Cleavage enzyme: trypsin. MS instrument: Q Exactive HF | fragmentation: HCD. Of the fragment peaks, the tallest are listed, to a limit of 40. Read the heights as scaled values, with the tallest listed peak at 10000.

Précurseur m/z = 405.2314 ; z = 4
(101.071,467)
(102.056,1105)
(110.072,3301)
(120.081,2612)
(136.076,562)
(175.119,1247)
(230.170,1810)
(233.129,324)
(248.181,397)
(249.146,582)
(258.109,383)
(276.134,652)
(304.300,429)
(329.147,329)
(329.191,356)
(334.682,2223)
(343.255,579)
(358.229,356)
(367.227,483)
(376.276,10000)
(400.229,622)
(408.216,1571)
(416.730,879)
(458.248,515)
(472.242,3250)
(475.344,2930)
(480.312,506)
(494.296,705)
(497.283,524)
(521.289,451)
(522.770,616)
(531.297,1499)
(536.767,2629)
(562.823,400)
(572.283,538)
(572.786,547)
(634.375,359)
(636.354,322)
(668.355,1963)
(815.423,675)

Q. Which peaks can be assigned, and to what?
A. y1 +K[+229.1629] at 376.276, y2 +V at 475.344, b3 +[+229.1629]-TAE at 531.297, b4 +H at 668.355, b4(2+) at 334.682, b5 +F at 815.423, b5(2+) at 408.216, b6(2+) +Q at 472.242, b7(2+) +E at 536.767, b8(2+) +A at 572.283, int QE at 258.109, int FQ at 276.134, int QEA at 329.147, imm(Q) at 101.071, imm(E) at 102.056, imm(H) at 110.072, imm(F) at 120.081, whole tag at 230.170, b8(2+) M+1 at 572.786

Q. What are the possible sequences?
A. [+229.1629]-TAEHFQEAVK[+229.1629]
ID confidence: 0.99
Other candidates: none found